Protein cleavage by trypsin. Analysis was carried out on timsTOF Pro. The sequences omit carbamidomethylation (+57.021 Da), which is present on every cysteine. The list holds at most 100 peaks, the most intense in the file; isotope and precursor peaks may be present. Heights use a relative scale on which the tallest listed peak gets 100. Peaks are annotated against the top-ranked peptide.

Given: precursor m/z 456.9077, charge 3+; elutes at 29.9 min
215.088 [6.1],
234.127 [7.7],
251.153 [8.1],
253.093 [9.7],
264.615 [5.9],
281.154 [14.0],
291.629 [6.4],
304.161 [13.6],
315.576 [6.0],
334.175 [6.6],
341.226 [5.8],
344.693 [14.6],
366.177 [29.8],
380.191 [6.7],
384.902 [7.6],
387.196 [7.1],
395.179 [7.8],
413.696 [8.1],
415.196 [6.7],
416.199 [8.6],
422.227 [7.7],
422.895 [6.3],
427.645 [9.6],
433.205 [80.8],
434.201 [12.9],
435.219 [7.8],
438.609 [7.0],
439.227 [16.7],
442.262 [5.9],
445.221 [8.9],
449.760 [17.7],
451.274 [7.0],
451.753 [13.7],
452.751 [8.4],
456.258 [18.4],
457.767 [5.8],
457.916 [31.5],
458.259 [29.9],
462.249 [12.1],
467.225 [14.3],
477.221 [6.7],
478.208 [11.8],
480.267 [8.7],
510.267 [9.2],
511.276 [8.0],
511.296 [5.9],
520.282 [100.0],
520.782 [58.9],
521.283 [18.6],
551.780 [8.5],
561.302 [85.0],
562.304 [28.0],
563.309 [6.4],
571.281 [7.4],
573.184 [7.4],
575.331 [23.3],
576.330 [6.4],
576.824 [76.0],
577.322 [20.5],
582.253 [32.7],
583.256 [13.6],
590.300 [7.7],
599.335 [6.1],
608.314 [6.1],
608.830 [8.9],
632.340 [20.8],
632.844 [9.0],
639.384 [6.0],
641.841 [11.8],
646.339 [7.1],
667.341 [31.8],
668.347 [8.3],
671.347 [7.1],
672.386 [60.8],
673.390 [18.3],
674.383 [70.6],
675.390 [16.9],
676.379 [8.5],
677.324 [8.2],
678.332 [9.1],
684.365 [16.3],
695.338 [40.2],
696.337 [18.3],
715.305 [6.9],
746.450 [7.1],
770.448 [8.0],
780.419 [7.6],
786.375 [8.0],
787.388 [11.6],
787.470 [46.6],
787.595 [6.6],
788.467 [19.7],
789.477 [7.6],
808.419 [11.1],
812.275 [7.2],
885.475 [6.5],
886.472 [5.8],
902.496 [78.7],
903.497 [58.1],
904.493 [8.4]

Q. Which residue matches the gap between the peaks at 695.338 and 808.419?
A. Taking the difference yields 113.081, in agreement with leucine or isoleucine (L/I), residue mass 113.084.

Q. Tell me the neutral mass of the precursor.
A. The neutral mass is 1367.701 Da, from (m/z − 1.00728) × 3.

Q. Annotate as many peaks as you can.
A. 304.161 is y2 +ER, 433.205 is y3 +E, 561.302 is y4 +K, 281.154 is y4++, 674.383 is y5 +L, 787.470 is y6 +L, 902.496 is y7 +D, 451.753 is y7++, 520.282 is y8++ +H, 576.824 is y9++ +L, 467.225 is b4, 582.253 is b5 +D, 291.629 is b5++, 695.338 is b6 +L, 808.419 is b7 +L, 415.196 is y3-H2O, 770.448 is y6-NH3, 885.475 is y7-NH3, 632.340 is y10-H2O++, 677.324 is b6-H2O, 439.227 is a4, 667.341 is a6, 251.153 is internal LH, 253.093 is internal HD, 366.177 is internal LHD, 380.191 is internal ELH, 520.782 is y8++ isotope, 521.283 is y8++ 2nd isotope, 562.304 is y4 isotope, 563.309 is y4 2nd isotope, 577.322 is y9++ isotope, 583.256 is b5 isotope, 632.844 is y10-H2O++ isotope, 668.347 is a6 isotope, 675.390 is y5 isotope, 696.337 is b6 isotope, 788.467 is y6 isotope, 886.472 is y7-NH3 isotope, 903.497 is y7 isotope, 904.493 is y7 2nd isotope

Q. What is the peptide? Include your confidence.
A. SELHDLLKEER (firm, 99%)

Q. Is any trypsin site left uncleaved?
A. Yes, 1; the enzyme did not cut after K8.

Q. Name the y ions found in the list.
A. y2, y3, y4, y5, y6, y7, y8 and y9.